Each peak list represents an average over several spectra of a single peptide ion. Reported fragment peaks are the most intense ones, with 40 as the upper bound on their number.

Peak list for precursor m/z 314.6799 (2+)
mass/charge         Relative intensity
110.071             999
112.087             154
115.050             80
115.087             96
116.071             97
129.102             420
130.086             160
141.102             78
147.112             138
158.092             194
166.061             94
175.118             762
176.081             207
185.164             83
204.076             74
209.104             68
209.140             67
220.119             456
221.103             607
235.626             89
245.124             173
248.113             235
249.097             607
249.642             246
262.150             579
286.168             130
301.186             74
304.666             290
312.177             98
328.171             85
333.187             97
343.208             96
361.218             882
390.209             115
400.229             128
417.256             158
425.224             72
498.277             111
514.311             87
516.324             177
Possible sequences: {"GGGRPGK": 0.90}
Molecular formula: C25H45N11O8
Share of listed intensity explained: 15%
From protein: Uncharacterized tRNA/rRNA methyltransferase YfiF (yfiF, P0AGJ5)
Species: Escherichia coli
Residues the ladder does not order: G3-R4
Peak labels: y1 = 147.112, y3 = 301.186, y5 = 514.311, y6++ = 286.168, b2 = 115.050, b4 = 328.171, b5 = 425.224, y1-H2O = 129.102, y1-NH3 = 130.086, imm R-NH3 = 112.087

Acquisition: Sample origin: Escherichia coli. The fragmentation method was HCD.